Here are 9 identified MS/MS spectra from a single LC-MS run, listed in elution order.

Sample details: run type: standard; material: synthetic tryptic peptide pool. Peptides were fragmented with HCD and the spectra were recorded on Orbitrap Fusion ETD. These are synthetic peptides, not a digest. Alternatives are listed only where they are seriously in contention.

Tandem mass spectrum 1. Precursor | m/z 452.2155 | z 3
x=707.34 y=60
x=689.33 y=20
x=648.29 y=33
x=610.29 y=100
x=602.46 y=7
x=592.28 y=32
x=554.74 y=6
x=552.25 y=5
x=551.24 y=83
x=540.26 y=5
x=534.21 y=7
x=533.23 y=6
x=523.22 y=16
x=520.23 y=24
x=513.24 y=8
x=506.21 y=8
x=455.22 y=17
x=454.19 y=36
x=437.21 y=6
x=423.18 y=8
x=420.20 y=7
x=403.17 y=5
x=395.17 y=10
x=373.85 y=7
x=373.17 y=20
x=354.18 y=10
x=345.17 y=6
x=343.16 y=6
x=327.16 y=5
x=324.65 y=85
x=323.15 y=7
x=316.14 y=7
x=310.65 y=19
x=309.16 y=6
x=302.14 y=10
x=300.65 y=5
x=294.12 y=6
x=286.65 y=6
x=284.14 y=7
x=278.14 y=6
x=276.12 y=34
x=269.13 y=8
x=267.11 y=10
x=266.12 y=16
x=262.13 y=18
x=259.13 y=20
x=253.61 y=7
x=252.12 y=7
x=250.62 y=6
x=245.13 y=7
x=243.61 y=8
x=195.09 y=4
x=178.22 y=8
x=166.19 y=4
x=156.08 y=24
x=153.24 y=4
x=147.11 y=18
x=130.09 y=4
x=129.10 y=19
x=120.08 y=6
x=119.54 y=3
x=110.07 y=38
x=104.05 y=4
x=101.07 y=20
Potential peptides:
1. MGHQPPPPTQQH (prob. 99%)
Assignments:
x=707.34 y=60 = y6
x=689.33 y=20 = y6-H2O
x=648.29 y=33 = b6
x=610.29 y=100 = y5
x=602.46 y=7 = unassigned
x=592.28 y=32 = y5-H2O
x=554.74 y=6 = unassigned
x=552.25 y=5 = b5 isotope
x=551.24 y=83 = b5
x=540.26 y=5 = unassigned
x=534.21 y=7 = b5-NH3
x=533.23 y=6 = b5-H2O
x=523.22 y=16 = unassigned
x=520.23 y=24 = unassigned
x=513.24 y=8 = y4
x=506.21 y=8 = unassigned
x=455.22 y=17 = PTQQ internal
x=454.19 y=36 = b4
x=437.21 y=6 = unassigned
x=423.18 y=8 = unassigned
x=420.20 y=7 = GHQP internal
x=403.17 y=5 = unassigned
x=395.17 y=10 = y3-NH3
x=373.85 y=7 = unassigned
x=373.17 y=20 = b7++
x=354.18 y=10 = y6++
x=345.17 y=6 = y6-H2O++
x=343.16 y=6 = unassigned
x=327.16 y=5 = PTQ internal
x=324.65 y=85 = b6++
x=323.15 y=7 = GHQ internal
x=316.14 y=7 = b6-NH3++
x=310.65 y=19 = unassigned
x=309.16 y=6 = PTQ-H2O internal
x=302.14 y=10 = unassigned
x=300.65 y=5 = unassigned
x=294.12 y=6 = unassigned
x=286.65 y=6 = unassigned
x=284.14 y=7 = y2
x=278.14 y=6 = unassigned
x=276.12 y=34 = b5++
x=269.13 y=8 = unassigned
x=267.11 y=10 = y2-NH3
x=266.12 y=16 = y2-H2O
x=262.13 y=18 = unassigned
x=259.13 y=20 = unassigned
x=253.61 y=7 = unassigned
x=252.12 y=7 = unassigned
x=250.62 y=6 = unassigned
x=245.13 y=7 = unassigned
x=243.61 y=8 = unassigned
x=195.09 y=4 = GH internal
x=178.22 y=8 = unassigned
x=166.19 y=4 = unassigned
x=156.08 y=24 = y1
x=153.24 y=4 = unassigned
x=147.11 y=18 = unassigned
x=130.09 y=4 = unassigned
x=129.10 y=19 = unassigned
x=120.08 y=6 = unassigned
x=119.54 y=3 = unassigned
x=110.07 y=38 = Imm-H
x=104.05 y=4 = Imm-M
x=101.07 y=20 = Imm-Q

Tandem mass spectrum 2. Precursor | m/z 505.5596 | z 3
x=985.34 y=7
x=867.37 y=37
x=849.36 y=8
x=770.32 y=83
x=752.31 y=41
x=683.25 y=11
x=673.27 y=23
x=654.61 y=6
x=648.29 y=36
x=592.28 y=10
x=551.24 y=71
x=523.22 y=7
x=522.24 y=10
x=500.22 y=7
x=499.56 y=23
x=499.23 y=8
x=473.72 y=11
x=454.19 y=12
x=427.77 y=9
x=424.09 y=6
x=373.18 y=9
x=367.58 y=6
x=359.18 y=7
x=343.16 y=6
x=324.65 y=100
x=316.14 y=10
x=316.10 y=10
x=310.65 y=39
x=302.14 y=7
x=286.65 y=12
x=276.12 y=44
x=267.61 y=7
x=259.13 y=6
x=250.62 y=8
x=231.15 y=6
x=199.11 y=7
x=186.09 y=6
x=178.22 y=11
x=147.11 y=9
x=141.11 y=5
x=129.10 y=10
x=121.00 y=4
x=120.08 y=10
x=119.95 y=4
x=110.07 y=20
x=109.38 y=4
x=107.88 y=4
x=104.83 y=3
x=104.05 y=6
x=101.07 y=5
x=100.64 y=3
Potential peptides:
1. MGHQPPPPTQQHC[+57.0215] (prob. 99%)
Assignments:
x=985.34 y=7 = unassigned
x=867.37 y=37 = y7
x=849.36 y=8 = y7-H2O
x=770.32 y=83 = y6
x=752.31 y=41 = y6-H2O
x=683.25 y=11 = unassigned
x=673.27 y=23 = y5
x=654.61 y=6 = unassigned
x=648.29 y=36 = b6
x=592.28 y=10 = PTQQH internal
x=551.24 y=71 = b5
x=523.22 y=7 = unassigned
x=522.24 y=10 = y9-H2O++
x=500.22 y=7 = unassigned
x=499.56 y=23 = p-H2O+++
x=499.23 y=8 = unassigned
x=473.72 y=11 = y8-H2O++
x=454.19 y=12 = b4
x=427.77 y=9 = unassigned
x=424.09 y=6 = unassigned
x=373.18 y=9 = b7++
x=367.58 y=6 = unassigned
x=359.18 y=7 = unassigned
x=343.16 y=6 = unassigned
x=324.65 y=100 = b6++
x=316.14 y=10 = b6-NH3++
x=316.10 y=10 = y2
x=310.65 y=39 = unassigned
x=302.14 y=7 = unassigned
x=286.65 y=12 = unassigned
x=276.12 y=44 = b5++
x=267.61 y=7 = b5-NH3++
x=259.13 y=6 = unassigned
x=250.62 y=8 = unassigned
x=231.15 y=6 = unassigned
x=199.11 y=7 = PT internal
x=186.09 y=6 = unassigned
x=178.22 y=11 = unassigned
x=147.11 y=9 = unassigned
x=141.11 y=5 = unassigned
x=129.10 y=10 = unassigned
x=121.00 y=4 = unassigned
x=120.08 y=10 = unassigned
x=119.95 y=4 = unassigned
x=110.07 y=20 = Imm-H
x=109.38 y=4 = unassigned
x=107.88 y=4 = unassigned
x=104.83 y=3 = unassigned
x=104.05 y=6 = Imm-M
x=101.07 y=5 = Imm-Q
x=100.64 y=3 = unassigned

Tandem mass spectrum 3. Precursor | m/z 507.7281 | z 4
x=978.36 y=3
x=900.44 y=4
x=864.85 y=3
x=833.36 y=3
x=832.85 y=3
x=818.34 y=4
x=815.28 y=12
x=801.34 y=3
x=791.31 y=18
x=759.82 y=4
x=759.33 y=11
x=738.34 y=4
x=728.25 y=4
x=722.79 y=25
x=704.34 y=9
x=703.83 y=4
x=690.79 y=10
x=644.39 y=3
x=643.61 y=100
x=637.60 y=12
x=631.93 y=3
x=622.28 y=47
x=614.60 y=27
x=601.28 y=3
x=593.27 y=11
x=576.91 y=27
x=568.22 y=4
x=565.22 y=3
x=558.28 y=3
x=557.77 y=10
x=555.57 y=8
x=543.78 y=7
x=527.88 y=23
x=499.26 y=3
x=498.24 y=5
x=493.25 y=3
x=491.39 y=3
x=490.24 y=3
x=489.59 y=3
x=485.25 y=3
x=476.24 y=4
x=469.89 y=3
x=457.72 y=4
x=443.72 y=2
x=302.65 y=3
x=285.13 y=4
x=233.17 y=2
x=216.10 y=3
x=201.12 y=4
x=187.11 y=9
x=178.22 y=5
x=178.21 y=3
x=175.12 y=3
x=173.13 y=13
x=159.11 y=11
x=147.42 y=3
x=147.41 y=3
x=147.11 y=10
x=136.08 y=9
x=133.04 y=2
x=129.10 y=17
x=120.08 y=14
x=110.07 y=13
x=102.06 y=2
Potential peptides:
1. VSLFHGGKSHYSC[+57.0215]GGC[+57.0215]M[+15.9949]K (prob. 99%)
Assignments:
x=978.36 y=3 = y8
x=900.44 y=4 = unassigned
x=864.85 y=3 = y15++
x=833.36 y=3 = y15-CH4SO++ isotope
x=832.85 y=3 = y15-CH4SO++
x=818.34 y=4 = unassigned
x=815.28 y=12 = y7
x=801.34 y=3 = unassigned
x=791.31 y=18 = y14++
x=759.82 y=4 = y14-CH4SO++ isotope
x=759.33 y=11 = y14-CH4SO++
x=738.34 y=4 = unassigned
x=728.25 y=4 = y6
x=722.79 y=25 = y13++
x=704.34 y=9 = unassigned
x=703.83 y=4 = unassigned
x=690.79 y=10 = y13-CH4SO++
x=644.39 y=3 = unassigned
x=643.61 y=100 = y17+++
x=637.60 y=12 = unassigned
x=631.93 y=3 = unassigned
x=622.28 y=47 = unassigned
x=614.60 y=27 = y16+++
x=601.28 y=3 = unassigned
x=593.27 y=11 = unassigned
x=576.91 y=27 = y15+++
x=568.22 y=4 = y5
x=565.22 y=3 = unassigned
x=558.28 y=3 = unassigned
x=557.77 y=10 = unassigned
x=555.57 y=8 = unassigned
x=543.78 y=7 = unassigned
x=527.88 y=23 = y14+++
x=499.26 y=3 = unassigned
x=498.24 y=5 = unassigned
x=493.25 y=3 = unassigned
x=491.39 y=3 = unassigned
x=490.24 y=3 = unassigned
x=489.59 y=3 = unassigned
x=485.25 y=3 = SLFH internal
x=476.24 y=4 = unassigned
x=469.89 y=3 = unassigned
x=457.72 y=4 = unassigned
x=443.72 y=2 = unassigned
x=302.65 y=3 = unassigned
x=285.13 y=4 = FH internal
x=233.17 y=2 = unassigned
x=216.10 y=3 = unassigned
x=201.12 y=4 = SL internal
x=187.11 y=9 = b2
x=178.22 y=5 = unassigned
x=178.21 y=3 = unassigned
x=175.12 y=3 = unassigned
x=173.13 y=13 = SL-CO internal
x=159.11 y=11 = a2
x=147.42 y=3 = unassigned
x=147.41 y=3 = unassigned
x=147.11 y=10 = y1
x=136.08 y=9 = Imm-Y
x=133.04 y=2 = Imm-C(cam)
x=129.10 y=17 = y1-H2O
x=120.08 y=14 = Imm-F
x=110.07 y=13 = Imm-H
x=102.06 y=2 = unassigned

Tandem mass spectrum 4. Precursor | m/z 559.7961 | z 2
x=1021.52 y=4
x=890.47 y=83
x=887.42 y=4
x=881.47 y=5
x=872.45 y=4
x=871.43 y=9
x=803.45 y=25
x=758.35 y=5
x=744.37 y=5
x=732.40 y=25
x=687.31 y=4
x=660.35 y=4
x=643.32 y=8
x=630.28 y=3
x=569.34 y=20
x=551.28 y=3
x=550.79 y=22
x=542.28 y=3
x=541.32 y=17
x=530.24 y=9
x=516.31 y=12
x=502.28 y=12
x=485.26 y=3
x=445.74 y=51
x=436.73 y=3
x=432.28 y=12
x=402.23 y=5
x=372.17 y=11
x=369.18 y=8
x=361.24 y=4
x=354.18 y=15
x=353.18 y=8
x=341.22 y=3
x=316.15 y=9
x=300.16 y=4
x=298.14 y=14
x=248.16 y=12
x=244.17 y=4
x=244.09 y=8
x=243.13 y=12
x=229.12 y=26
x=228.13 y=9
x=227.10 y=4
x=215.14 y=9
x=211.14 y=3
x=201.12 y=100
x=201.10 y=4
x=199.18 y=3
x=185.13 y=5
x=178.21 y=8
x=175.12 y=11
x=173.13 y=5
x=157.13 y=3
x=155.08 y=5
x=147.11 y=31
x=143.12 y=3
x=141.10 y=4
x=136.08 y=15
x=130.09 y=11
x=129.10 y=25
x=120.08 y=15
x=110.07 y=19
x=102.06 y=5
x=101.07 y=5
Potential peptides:
1. DLSAYHALTK (prob. 99%)
Assignments:
x=1021.52 y=4 = unassigned
x=890.47 y=83 = y8
x=887.42 y=4 = unassigned
x=881.47 y=5 = unassigned
x=872.45 y=4 = y8-H2O
x=871.43 y=9 = b8
x=803.45 y=25 = y7
x=758.35 y=5 = b7
x=744.37 y=5 = unassigned
x=732.40 y=25 = y6
x=687.31 y=4 = b6
x=660.35 y=4 = unassigned
x=643.32 y=8 = unassigned
x=630.28 y=3 = unassigned
x=569.34 y=20 = y5
x=551.28 y=3 = p-NH3++
x=550.79 y=22 = p-H2O++
x=542.28 y=3 = unassigned
x=541.32 y=17 = unassigned
x=530.24 y=9 = unassigned
x=516.31 y=12 = unassigned
x=502.28 y=12 = y9++
x=485.26 y=3 = YHAL internal
x=445.74 y=51 = y8++
x=436.73 y=3 = y8-H2O++
x=432.28 y=12 = y4
x=402.23 y=5 = y7++
x=372.17 y=11 = unassigned
x=369.18 y=8 = b4-H2O
x=361.24 y=4 = y3
x=354.18 y=15 = unassigned
x=353.18 y=8 = unassigned
x=341.22 y=3 = unassigned
x=316.15 y=9 = b3
x=300.16 y=4 = unassigned
x=298.14 y=14 = b3-H2O
x=248.16 y=12 = y2
x=244.17 y=4 = unassigned
x=244.09 y=8 = unassigned
x=243.13 y=12 = unassigned
x=229.12 y=26 = b2
x=228.13 y=9 = unassigned
x=227.10 y=4 = unassigned
x=215.14 y=9 = LT internal
x=211.14 y=3 = unassigned
x=201.12 y=100 = a2
x=201.10 y=4 = unassigned
x=199.18 y=3 = unassigned
x=185.13 y=5 = AL internal
x=178.21 y=8 = unassigned
x=175.12 y=11 = unassigned
x=173.13 y=5 = unassigned
x=157.13 y=3 = AL-CO internal
x=155.08 y=5 = unassigned
x=147.11 y=31 = y1
x=143.12 y=3 = unassigned
x=141.10 y=4 = unassigned
x=136.08 y=15 = Imm-Y
x=130.09 y=11 = y1-NH3
x=129.10 y=25 = y1-H2O
x=120.08 y=15 = unassigned
x=110.07 y=19 = Imm-H
x=102.06 y=5 = unassigned
x=101.07 y=5 = unassigned

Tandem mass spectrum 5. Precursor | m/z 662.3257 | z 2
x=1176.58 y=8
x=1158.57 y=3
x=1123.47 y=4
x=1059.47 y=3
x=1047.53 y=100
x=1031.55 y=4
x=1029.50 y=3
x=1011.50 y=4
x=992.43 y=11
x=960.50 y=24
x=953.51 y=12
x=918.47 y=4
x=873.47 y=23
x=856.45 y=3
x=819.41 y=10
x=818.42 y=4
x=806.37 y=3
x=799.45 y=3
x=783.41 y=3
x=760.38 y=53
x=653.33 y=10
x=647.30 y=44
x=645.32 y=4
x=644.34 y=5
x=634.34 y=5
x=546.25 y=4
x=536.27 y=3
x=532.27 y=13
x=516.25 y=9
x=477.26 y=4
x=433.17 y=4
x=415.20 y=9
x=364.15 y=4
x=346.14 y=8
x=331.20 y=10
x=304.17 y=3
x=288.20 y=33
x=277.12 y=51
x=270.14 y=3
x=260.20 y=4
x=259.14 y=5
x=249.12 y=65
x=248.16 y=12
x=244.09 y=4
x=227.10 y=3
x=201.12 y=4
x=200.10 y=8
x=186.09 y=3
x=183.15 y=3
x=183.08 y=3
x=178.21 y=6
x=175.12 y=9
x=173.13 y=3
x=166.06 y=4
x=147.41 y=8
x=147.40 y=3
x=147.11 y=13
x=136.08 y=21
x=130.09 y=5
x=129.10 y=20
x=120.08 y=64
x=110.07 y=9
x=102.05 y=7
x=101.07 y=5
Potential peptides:
1. FESSLIDEDLR (prob. 99%)
Assignments:
x=1176.58 y=8 = y10
x=1158.57 y=3 = unassigned
x=1123.47 y=4 = unassigned
x=1059.47 y=3 = unassigned
x=1047.53 y=100 = y9
x=1031.55 y=4 = unassigned
x=1029.50 y=3 = unassigned
x=1011.50 y=4 = unassigned
x=992.43 y=11 = unassigned
x=960.50 y=24 = y8
x=953.51 y=12 = unassigned
x=918.47 y=4 = unassigned
x=873.47 y=23 = y7
x=856.45 y=3 = unassigned
x=819.41 y=10 = unassigned
x=818.42 y=4 = unassigned
x=806.37 y=3 = unassigned
x=799.45 y=3 = unassigned
x=783.41 y=3 = unassigned
x=760.38 y=53 = y6
x=653.33 y=10 = p-H2O++
x=647.30 y=44 = y5
x=645.32 y=4 = unassigned
x=644.34 y=5 = unassigned
x=634.34 y=5 = unassigned
x=546.25 y=4 = b5-H2O
x=536.27 y=3 = unassigned
x=532.27 y=13 = y4
x=516.25 y=9 = unassigned
x=477.26 y=4 = unassigned
x=433.17 y=4 = b4-H2O
x=415.20 y=9 = unassigned
x=364.15 y=4 = b3
x=346.14 y=8 = b3-H2O
x=331.20 y=10 = unassigned
x=304.17 y=3 = unassigned
x=288.20 y=33 = y2
x=277.12 y=51 = b2
x=270.14 y=3 = unassigned
x=260.20 y=4 = unassigned
x=259.14 y=5 = unassigned
x=249.12 y=65 = a2
x=248.16 y=12 = unassigned
x=244.09 y=4 = unassigned
x=227.10 y=3 = unassigned
x=201.12 y=4 = SL internal
x=200.10 y=8 = unassigned
x=186.09 y=3 = unassigned
x=183.15 y=3 = unassigned
x=183.08 y=3 = unassigned
x=178.21 y=6 = unassigned
x=175.12 y=9 = y1
x=173.13 y=3 = SL-CO internal
x=166.06 y=4 = unassigned
x=147.41 y=8 = unassigned
x=147.40 y=3 = unassigned
x=147.11 y=13 = unassigned
x=136.08 y=21 = unassigned
x=130.09 y=5 = unassigned
x=129.10 y=20 = unassigned
x=120.08 y=64 = Imm-F
x=110.07 y=9 = unassigned
x=102.05 y=7 = Imm-E
x=101.07 y=5 = unassigned

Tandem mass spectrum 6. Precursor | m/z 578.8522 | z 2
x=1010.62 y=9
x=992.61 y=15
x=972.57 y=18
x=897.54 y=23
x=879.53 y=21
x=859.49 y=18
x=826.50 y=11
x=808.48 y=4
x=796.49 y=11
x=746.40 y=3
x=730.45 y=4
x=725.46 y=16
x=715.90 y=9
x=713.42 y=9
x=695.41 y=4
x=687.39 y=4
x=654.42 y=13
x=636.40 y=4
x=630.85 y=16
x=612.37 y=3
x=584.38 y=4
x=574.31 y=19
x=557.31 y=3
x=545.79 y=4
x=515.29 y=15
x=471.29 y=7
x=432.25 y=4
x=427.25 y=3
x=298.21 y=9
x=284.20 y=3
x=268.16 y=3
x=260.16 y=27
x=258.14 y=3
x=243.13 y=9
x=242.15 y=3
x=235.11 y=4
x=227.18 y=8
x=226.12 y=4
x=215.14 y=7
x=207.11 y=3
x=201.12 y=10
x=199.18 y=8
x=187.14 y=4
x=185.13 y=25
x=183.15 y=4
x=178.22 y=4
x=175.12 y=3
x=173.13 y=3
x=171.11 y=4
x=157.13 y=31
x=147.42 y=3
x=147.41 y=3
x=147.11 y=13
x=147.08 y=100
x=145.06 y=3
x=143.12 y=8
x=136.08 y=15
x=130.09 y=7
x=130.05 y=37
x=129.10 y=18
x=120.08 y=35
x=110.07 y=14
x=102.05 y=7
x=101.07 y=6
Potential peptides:
1. ALLEKVAATLQ (prob. 99%)
Assignments:
x=1010.62 y=9 = b10
x=992.61 y=15 = b10-H2O
x=972.57 y=18 = y9
x=897.54 y=23 = b9
x=879.53 y=21 = b9-H2O
x=859.49 y=18 = y8
x=826.50 y=11 = unassigned
x=808.48 y=4 = unassigned
x=796.49 y=11 = b8
x=746.40 y=3 = unassigned
x=730.45 y=4 = y7
x=725.46 y=16 = b7
x=715.90 y=9 = unassigned
x=713.42 y=9 = y7-NH3
x=695.41 y=4 = unassigned
x=687.39 y=4 = unassigned
x=654.42 y=13 = b6
x=636.40 y=4 = b6-H2O
x=630.85 y=16 = unassigned
x=612.37 y=3 = unassigned
x=584.38 y=4 = unassigned
x=574.31 y=19 = unassigned
x=557.31 y=3 = unassigned
x=545.79 y=4 = unassigned
x=515.29 y=15 = unassigned
x=471.29 y=7 = unassigned
x=432.25 y=4 = y4
x=427.25 y=3 = b4
x=298.21 y=9 = b3
x=284.20 y=3 = unassigned
x=268.16 y=3 = unassigned
x=260.16 y=27 = y2
x=258.14 y=3 = EK internal
x=243.13 y=9 = y2-NH3
x=242.15 y=3 = y2-H2O
x=235.11 y=4 = unassigned
x=227.18 y=8 = LL internal
x=226.12 y=4 = unassigned
x=215.14 y=7 = TL internal
x=207.11 y=3 = unassigned
x=201.12 y=10 = unassigned
x=199.18 y=8 = LL-CO internal
x=187.14 y=4 = TL-CO internal
x=185.13 y=25 = b2
x=183.15 y=4 = unassigned
x=178.22 y=4 = unassigned
x=175.12 y=3 = unassigned
x=173.13 y=3 = unassigned
x=171.11 y=4 = VA internal
x=157.13 y=31 = a2
x=147.42 y=3 = unassigned
x=147.41 y=3 = unassigned
x=147.11 y=13 = unassigned
x=147.08 y=100 = y1
x=145.06 y=3 = unassigned
x=143.12 y=8 = VA-CO internal
x=136.08 y=15 = unassigned
x=130.09 y=7 = unassigned
x=130.05 y=37 = y1-NH3
x=129.10 y=18 = unassigned
x=120.08 y=35 = unassigned
x=110.07 y=14 = unassigned
x=102.05 y=7 = Imm-E
x=101.07 y=6 = Imm-Q

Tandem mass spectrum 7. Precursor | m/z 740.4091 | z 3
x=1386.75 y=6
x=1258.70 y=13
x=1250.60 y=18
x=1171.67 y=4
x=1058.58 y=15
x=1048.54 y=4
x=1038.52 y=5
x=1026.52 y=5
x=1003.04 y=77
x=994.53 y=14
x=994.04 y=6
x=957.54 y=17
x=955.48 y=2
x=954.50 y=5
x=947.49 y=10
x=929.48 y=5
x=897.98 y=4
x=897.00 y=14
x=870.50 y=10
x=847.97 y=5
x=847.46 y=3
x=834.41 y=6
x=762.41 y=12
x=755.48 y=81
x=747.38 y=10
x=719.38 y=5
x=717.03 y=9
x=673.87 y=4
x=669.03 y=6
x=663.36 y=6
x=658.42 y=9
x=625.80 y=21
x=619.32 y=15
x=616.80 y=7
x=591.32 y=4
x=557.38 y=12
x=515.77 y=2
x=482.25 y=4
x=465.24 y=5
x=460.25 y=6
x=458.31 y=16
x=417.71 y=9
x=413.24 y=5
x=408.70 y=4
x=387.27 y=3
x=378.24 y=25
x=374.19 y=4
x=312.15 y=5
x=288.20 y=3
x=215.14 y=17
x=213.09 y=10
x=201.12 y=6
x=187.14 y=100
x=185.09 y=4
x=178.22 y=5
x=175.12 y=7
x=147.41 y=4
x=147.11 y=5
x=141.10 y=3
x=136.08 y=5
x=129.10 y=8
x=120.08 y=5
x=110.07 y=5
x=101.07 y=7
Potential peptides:
1. ITPDVGLHQSLTSDPTVAVLR (prob. 99%)
Assignments:
x=1386.75 y=6 = y13
x=1258.70 y=13 = y12
x=1250.60 y=18 = unassigned
x=1171.67 y=4 = y11
x=1058.58 y=15 = y10
x=1048.54 y=4 = b10
x=1038.52 y=5 = unassigned
x=1026.52 y=5 = unassigned
x=1003.04 y=77 = y19++
x=994.53 y=14 = y19-NH3++
x=994.04 y=6 = y19-H2O++
x=957.54 y=17 = y9
x=955.48 y=2 = unassigned
x=954.50 y=5 = unassigned
x=947.49 y=10 = unassigned
x=929.48 y=5 = unassigned
x=897.98 y=4 = unassigned
x=897.00 y=14 = y17++
x=870.50 y=10 = y8
x=847.97 y=5 = y16++ isotope
x=847.46 y=3 = y16++
x=834.41 y=6 = unassigned
x=762.41 y=12 = y14++
x=755.48 y=81 = y7
x=747.38 y=10 = unassigned
x=719.38 y=5 = unassigned
x=717.03 y=9 = unassigned
x=673.87 y=4 = unassigned
x=669.03 y=6 = y19+++
x=663.36 y=6 = unassigned
x=658.42 y=9 = y6
x=625.80 y=21 = unassigned
x=619.32 y=15 = PDVGLH internal
x=616.80 y=7 = unassigned
x=591.32 y=4 = unassigned
x=557.38 y=12 = y5
x=515.77 y=2 = b10-H2O++
x=482.25 y=4 = PDVGL internal
x=465.24 y=5 = unassigned
x=460.25 y=6 = unassigned
x=458.31 y=16 = y4
x=417.71 y=9 = unassigned
x=413.24 y=5 = unassigned
x=408.70 y=4 = unassigned
x=387.27 y=3 = y3
x=378.24 y=25 = y7++
x=374.19 y=4 = unassigned
x=312.15 y=5 = PDV internal
x=288.20 y=3 = y2
x=215.14 y=17 = b2
x=213.09 y=10 = PD internal
x=201.12 y=6 = SL internal
x=187.14 y=100 = a2
x=185.09 y=4 = PD-CO internal
x=178.22 y=5 = unassigned
x=175.12 y=7 = y1
x=147.41 y=4 = unassigned
x=147.11 y=5 = unassigned
x=141.10 y=3 = unassigned
x=136.08 y=5 = unassigned
x=129.10 y=8 = unassigned
x=120.08 y=5 = unassigned
x=110.07 y=5 = Imm-H
x=101.07 y=7 = Imm-Q

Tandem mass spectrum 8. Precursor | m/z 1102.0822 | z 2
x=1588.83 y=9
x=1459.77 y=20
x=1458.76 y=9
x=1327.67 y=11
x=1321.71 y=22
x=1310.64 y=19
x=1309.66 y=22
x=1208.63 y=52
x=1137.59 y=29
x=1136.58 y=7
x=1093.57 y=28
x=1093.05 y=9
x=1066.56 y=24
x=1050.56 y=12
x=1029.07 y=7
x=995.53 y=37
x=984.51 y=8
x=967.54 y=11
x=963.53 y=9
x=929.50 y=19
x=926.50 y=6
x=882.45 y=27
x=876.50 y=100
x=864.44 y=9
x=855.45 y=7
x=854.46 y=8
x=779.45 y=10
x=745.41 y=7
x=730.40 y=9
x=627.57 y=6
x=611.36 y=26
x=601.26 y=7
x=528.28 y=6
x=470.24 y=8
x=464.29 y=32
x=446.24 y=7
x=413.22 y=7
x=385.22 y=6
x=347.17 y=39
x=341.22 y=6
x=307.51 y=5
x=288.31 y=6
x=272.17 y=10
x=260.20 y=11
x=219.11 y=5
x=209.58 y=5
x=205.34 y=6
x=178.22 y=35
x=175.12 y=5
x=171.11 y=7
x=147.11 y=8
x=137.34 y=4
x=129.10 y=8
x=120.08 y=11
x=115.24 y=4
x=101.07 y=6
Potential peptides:
1. FAQVGLEHLASSSPPAFGFLK (prob. 99%)
Assignments:
x=1588.83 y=9 = unassigned
x=1459.77 y=20 = unassigned
x=1458.76 y=9 = y14
x=1327.67 y=11 = b13
x=1321.71 y=22 = y13
x=1310.64 y=19 = b13-NH3
x=1309.66 y=22 = b13-H2O
x=1208.63 y=52 = y12
x=1137.59 y=29 = y11
x=1136.58 y=7 = b11-NH3
x=1093.57 y=28 = p-NH3++
x=1093.05 y=9 = unassigned
x=1066.56 y=24 = b10
x=1050.56 y=12 = y10
x=1029.07 y=7 = unassigned
x=995.53 y=37 = b9
x=984.51 y=8 = y19-NH3++
x=967.54 y=11 = a9
x=963.53 y=9 = y9
x=929.50 y=19 = unassigned
x=926.50 y=6 = unassigned
x=882.45 y=27 = b8
x=876.50 y=100 = y8
x=864.44 y=9 = b8-H2O
x=855.45 y=7 = a8 isotope
x=854.46 y=8 = a8
x=779.45 y=10 = y7
x=745.41 y=7 = unassigned
x=730.40 y=9 = unassigned
x=627.57 y=6 = unassigned
x=611.36 y=26 = y5
x=601.26 y=7 = unassigned
x=528.28 y=6 = unassigned
x=470.24 y=8 = PPAFG internal
x=464.29 y=32 = y4
x=446.24 y=7 = b4
x=413.22 y=7 = PPAF internal
x=385.22 y=6 = unassigned
x=347.17 y=39 = b3
x=341.22 y=6 = unassigned
x=307.51 y=5 = unassigned
x=288.31 y=6 = unassigned
x=272.17 y=10 = unassigned
x=260.20 y=11 = y2
x=219.11 y=5 = b2
x=209.58 y=5 = unassigned
x=205.34 y=6 = unassigned
x=178.22 y=35 = unassigned
x=175.12 y=5 = unassigned
x=171.11 y=7 = GL internal
x=147.11 y=8 = y1
x=137.34 y=4 = unassigned
x=129.10 y=8 = y1-H2O
x=120.08 y=11 = Imm-F
x=115.24 y=4 = unassigned
x=101.07 y=6 = Imm-Q

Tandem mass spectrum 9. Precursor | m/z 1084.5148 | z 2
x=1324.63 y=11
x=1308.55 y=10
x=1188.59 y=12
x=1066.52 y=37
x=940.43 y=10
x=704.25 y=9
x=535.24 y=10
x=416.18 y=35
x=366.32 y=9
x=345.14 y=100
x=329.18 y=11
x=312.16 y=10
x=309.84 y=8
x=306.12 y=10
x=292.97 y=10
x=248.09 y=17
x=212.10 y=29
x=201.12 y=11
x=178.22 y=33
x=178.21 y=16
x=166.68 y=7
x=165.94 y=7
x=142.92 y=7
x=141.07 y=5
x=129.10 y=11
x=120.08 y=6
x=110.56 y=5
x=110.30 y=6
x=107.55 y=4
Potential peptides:
1. SLQELEELNMHLSDIAPND (prob. 90%)
Assignments:
x=1324.63 y=11 = b11
x=1308.55 y=10 = unassigned
x=1188.59 y=12 = unassigned
x=1066.52 y=37 = unassigned
x=940.43 y=10 = unassigned
x=704.25 y=9 = unassigned
x=535.24 y=10 = unassigned
x=416.18 y=35 = y4
x=366.32 y=9 = unassigned
x=345.14 y=100 = y3
x=329.18 y=11 = b3
x=312.16 y=10 = b3-NH3
x=309.84 y=8 = unassigned
x=306.12 y=10 = unassigned
x=292.97 y=10 = unassigned
x=248.09 y=17 = y2
x=212.10 y=29 = PN internal
x=201.12 y=11 = b2
x=178.22 y=33 = unassigned
x=178.21 y=16 = unassigned
x=166.68 y=7 = unassigned
x=165.94 y=7 = unassigned
x=142.92 y=7 = unassigned
x=141.07 y=5 = unassigned
x=129.10 y=11 = unassigned
x=120.08 y=6 = unassigned
x=110.56 y=5 = unassigned
x=110.30 y=6 = unassigned
x=107.55 y=4 = unassigned